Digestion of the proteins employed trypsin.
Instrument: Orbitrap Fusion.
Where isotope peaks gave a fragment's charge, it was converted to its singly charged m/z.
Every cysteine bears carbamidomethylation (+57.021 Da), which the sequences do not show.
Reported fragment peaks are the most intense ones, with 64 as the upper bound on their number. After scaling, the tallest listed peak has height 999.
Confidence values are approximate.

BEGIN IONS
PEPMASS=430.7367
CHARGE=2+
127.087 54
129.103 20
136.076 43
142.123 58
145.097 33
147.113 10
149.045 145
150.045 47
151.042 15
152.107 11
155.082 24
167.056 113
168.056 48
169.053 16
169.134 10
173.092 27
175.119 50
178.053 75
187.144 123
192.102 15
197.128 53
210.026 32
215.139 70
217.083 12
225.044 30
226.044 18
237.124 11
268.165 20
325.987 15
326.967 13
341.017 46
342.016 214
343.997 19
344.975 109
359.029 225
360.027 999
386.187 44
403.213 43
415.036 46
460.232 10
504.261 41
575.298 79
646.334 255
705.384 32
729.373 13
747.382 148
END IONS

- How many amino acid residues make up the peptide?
  Residues: 8.

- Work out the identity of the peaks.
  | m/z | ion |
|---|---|
| 175.119 | y1 |
| 403.213 | y3 |
| 504.261 | y4 |
| 575.298 | y5 |
| 646.334 | y6 |
| 747.382 | y7 |
| 215.139 | b2 |
| 386.187 | y3-NH3 |
| 729.373 | y7-H2O |
| 197.128 | b2-H2O |
| 268.165 | b3-H2O |
| 187.144 | a2 |

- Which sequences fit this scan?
  ITAATPMR
Match probability: 0.99

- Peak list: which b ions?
  b2.

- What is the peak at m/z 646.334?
  mz=646.334; ion=y6; description=the last 6 residues (AATPMR), charge 1+